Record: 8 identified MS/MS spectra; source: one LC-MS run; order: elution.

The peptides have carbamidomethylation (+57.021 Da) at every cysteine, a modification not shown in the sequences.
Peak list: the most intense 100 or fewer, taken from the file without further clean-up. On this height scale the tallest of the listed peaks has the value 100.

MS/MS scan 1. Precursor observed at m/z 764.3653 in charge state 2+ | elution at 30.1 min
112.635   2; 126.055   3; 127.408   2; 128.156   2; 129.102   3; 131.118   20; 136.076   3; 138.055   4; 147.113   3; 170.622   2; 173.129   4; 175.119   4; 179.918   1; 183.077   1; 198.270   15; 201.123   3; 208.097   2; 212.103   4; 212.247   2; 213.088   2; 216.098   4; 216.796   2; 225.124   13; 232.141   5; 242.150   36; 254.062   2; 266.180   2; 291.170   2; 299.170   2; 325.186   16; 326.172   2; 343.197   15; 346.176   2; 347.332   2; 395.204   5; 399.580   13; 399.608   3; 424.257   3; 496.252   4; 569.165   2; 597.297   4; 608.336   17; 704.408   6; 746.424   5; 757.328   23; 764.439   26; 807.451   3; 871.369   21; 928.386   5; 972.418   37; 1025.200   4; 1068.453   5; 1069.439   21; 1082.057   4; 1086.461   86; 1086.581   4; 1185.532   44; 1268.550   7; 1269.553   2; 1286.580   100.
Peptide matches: {"LQTVNTNCTTYGR": "99%"}
Formula: C62H102N20O23S
Monoisotopic mass: 1526.7147 Da
Identified fragments: imm(Y) at 136.076; int TV-CO at 173.129; y_1 at 175.119; int TV at 201.123; int NT at 216.098; b_2-NH3 at 225.124; y_2 at 232.141; b_2 at 242.150; b_3-H2O at 325.186; b_3-NH3 at 326.172; b_3 at 343.197; y_3 at 395.204; b_4-H2O at 424.257; y_4 at 496.252; y_5 at 597.297; y_6 at 757.328; y_7 at 871.369; y_8 at 972.418; y_9-H2O at 1068.453; y_9-NH3 at 1069.439; y_9 at 1086.461; y_10 at 1185.532; y_11 at 1286.580

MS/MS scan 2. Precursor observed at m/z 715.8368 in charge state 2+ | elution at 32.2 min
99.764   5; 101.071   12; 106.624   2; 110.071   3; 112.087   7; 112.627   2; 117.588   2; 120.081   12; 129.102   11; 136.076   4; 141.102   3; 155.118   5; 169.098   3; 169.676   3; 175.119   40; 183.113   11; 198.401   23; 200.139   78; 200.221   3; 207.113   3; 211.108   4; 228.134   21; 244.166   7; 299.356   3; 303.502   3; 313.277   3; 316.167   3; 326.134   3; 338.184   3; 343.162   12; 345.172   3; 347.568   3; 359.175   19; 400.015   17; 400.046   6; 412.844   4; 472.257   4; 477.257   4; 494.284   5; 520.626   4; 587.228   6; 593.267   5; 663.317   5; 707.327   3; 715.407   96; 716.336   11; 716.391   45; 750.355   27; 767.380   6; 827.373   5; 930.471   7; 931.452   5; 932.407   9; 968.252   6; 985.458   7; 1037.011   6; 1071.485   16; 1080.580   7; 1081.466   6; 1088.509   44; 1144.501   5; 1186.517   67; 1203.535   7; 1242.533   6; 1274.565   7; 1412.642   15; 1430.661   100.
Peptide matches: {"NIDSSFSGEYRR": "90%"}
Formula: C60H91N19O22
Monoisotopic mass: 1429.6586 Da
Identified fragments: imm(R-NH3) at 112.087; imm(F) at 120.081; imm(Y) at 136.076; y_1 at 175.119; a_2 at 200.139; b_2-NH3 at 211.108; b_2 at 228.134; b_3-NH3 at 326.134; b_3 at 343.162; y_3-NH3 at 477.257; y_3 at 494.284; y_10-H2O++ at 593.267; y_5-NH3 at 663.317; precursor-NH3++ at 707.327; y_6-NH3 at 750.355; y_6 at 767.380; y_9-NH3 at 1071.485; y_9 at 1088.509; y_10-NH3 at 1186.517; y_10 at 1203.535; precursor at 1430.661

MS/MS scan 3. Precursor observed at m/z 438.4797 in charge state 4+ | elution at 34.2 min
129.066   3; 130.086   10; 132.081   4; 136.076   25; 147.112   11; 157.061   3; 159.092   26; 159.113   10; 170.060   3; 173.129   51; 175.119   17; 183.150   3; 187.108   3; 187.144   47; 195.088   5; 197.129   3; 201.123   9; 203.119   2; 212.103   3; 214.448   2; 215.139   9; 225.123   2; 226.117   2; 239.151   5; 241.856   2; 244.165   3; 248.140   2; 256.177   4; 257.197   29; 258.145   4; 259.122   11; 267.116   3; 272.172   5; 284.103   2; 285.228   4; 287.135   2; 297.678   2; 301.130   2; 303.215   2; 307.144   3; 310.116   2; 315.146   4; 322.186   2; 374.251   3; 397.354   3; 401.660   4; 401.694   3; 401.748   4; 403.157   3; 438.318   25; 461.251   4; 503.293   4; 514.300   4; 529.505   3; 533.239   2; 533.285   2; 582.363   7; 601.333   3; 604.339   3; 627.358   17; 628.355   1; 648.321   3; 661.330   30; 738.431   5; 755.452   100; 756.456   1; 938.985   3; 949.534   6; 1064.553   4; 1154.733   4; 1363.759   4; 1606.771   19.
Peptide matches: {"VSISNWDGHPNQLRK": "90%"}
Formula: C76H119N25O23
Monoisotopic mass: 1749.8911 Da
Identified fragments: y_1-NH3 at 130.086; y_1 at 147.112; imm(W) at 159.092; a_2 at 159.113; b_2 at 187.108; y_2 at 303.215; int DGH at 310.116; y_6-NH3 at 738.431; y_6 at 755.452; y_6 isotope at 756.456; y_8 at 949.534; y_9 at 1064.553

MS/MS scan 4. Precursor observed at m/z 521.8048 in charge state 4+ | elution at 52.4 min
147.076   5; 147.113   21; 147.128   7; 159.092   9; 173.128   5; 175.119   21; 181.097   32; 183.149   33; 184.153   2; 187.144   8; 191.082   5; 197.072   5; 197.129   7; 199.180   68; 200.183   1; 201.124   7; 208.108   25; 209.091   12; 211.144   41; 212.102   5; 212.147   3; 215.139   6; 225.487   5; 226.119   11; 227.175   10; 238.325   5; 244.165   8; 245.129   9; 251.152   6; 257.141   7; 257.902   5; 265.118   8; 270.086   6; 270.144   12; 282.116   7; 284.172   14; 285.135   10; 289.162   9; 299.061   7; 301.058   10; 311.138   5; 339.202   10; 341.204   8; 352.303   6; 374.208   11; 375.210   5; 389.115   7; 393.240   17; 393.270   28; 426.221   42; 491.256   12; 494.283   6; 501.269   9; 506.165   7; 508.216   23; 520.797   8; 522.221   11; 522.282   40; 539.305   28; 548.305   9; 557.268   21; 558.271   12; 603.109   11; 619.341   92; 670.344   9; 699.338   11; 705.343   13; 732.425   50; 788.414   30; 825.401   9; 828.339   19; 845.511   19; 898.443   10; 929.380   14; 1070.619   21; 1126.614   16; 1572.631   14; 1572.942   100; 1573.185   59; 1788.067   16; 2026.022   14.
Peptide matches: {"LLSSLSGKDIPQLIAEGSKK": "90%"}
Formula: C92H162N24O30
Monoisotopic mass: 2083.1889 Da
Identified fragments: y_1 at 147.113; a_2 at 199.180; a_2 isotope at 200.183; b_2 at 227.175; int IPQ at 339.202; y_5 at 548.305; y_6 at 619.341; y_7 at 732.425; y_8 at 845.511; y_10 at 1070.619

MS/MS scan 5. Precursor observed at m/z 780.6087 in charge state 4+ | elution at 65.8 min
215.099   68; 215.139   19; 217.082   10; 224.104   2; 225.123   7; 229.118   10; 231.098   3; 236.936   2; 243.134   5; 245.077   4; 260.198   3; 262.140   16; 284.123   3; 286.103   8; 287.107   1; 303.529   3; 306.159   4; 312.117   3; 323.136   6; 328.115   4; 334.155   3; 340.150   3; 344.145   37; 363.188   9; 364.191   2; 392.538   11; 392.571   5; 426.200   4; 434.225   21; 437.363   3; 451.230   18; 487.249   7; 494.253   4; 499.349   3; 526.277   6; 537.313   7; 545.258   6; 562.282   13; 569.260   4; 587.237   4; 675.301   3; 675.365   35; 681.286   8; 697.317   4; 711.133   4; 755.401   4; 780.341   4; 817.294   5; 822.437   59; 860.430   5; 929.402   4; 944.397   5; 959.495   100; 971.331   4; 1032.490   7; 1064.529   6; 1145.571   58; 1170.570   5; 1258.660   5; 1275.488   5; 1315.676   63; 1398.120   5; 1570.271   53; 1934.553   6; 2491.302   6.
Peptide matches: {"DVELDNKDNDDETDSVGLWHFIQATDK": "90%"}
Formula: C133H199N35O52
Monoisotopic mass: 3118.4003 Da
Identified fragments: int EL-CO at 215.139; int TD at 217.082; int EL-H2O at 225.123; int VE at 229.118; int ET at 231.098; int EL at 243.134; int DE at 245.077; y_2 at 262.140; b_3 at 344.145; y_3 at 363.188; y_3 isotope at 364.191; y_4 at 434.225; int GLWH at 494.253; int HFIQ at 526.277; y_5-NH3 at 545.258; y_5 at 562.282; y_6 at 675.365; y_7 at 822.437; y_8 at 959.495; y_9 at 1145.571; y_10 at 1258.660; y_11 at 1315.676

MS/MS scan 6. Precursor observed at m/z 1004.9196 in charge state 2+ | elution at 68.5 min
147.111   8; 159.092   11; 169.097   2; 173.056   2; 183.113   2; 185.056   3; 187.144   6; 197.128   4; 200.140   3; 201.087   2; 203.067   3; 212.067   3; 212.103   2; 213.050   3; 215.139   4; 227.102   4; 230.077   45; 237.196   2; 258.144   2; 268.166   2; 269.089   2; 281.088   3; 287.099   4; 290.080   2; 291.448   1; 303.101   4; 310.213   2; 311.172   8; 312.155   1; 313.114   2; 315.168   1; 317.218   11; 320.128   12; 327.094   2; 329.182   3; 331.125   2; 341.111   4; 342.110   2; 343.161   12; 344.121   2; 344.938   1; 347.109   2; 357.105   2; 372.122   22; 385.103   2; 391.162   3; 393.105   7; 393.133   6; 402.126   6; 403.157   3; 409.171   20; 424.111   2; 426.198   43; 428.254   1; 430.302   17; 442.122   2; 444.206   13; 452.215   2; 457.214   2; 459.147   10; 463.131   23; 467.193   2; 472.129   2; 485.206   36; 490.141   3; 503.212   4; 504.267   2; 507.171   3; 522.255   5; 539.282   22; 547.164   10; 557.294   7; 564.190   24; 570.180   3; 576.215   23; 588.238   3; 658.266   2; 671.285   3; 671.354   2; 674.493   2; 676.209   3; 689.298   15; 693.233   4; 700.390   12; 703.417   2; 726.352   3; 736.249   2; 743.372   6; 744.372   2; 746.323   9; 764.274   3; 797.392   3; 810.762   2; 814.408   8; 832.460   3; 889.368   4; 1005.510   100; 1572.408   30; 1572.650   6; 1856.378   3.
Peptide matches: {"DNLTLWASDQTAEGDGNDS": "99%"}
Formula: C81H121N23O37
Monoisotopic mass: 2007.8294 Da
Identified fragments: imm(W) at 159.092; y_2-H2O at 203.067; b_2-H2O at 212.067; b_2-NH3 at 213.050; b_2 at 230.077; int DGN at 287.099; int NLT-H2O at 311.172; int SDQ-H2O at 313.114; a_3 at 315.168; int NLT at 329.182; int SDQ at 331.125; b_3 at 343.161; int GDGN at 344.121; int DGND at 402.126; b_4-H2O at 426.198; b_4 at 444.206; y_5-NH3 at 490.141; y_5 at 507.171; b_5-H2O at 539.282; y_6-NH3 at 547.164; b_5 at 557.294; y_6 at 564.190; y_7-NH3 at 676.209; y_7 at 693.233; b_6-NH3 at 726.352; b_6 at 743.372; b_6 isotope at 744.372; y_8 at 764.274; b_7-NH3 at 797.392; b_7 at 814.408

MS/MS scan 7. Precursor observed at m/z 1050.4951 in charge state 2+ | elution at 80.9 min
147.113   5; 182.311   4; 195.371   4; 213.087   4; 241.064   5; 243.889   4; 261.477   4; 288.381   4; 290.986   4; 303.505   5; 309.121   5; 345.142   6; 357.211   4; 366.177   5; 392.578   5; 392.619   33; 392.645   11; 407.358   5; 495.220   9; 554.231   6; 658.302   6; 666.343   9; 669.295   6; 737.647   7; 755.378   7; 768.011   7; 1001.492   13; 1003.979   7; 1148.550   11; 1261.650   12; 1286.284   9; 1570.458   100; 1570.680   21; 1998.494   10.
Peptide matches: {"(ac)-STNPGPNELFSTFYQEVK": "90%"}
Formula: C95H138N22O32
Monoisotopic mass: 2098.9848 Da
Identified fragments: y_1 at 147.113; b_2-H2O at 213.087; b_3 at 345.142; y_3-H2O at 357.211; y_5 at 666.343; y_8 at 1001.492; y_9 at 1148.550; y_10 at 1261.650

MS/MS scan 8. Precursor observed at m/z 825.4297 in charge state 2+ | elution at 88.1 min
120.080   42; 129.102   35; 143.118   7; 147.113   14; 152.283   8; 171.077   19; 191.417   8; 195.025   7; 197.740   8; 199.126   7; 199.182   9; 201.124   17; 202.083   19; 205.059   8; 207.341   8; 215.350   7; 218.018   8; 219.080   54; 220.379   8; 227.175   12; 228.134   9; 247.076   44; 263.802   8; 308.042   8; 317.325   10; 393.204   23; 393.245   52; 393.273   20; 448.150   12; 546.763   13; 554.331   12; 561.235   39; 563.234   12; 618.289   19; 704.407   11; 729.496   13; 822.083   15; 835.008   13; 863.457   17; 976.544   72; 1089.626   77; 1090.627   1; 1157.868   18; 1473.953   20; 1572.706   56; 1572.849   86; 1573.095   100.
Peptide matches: {"DMSNIIIDFQNLVK": "90%"}
Formula: C73H120N18O23S
Monoisotopic mass: 1648.8494 Da
Identified fragments: imm(F) at 120.080; y_1-H2O at 129.102; y_1 at 147.113; a_2 at 219.080; b_2 at 247.076; b_4 at 448.150; b_5 at 561.235; y_7 at 863.457; y_8 at 976.544; y_9 at 1089.626; y_9 isotope at 1090.627

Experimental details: organism=Schistosoma mansoni. Recorded for this sample: material: esophageal fragment; time: adult, 45 days after mouse infection. Protein cleavage by trypsin.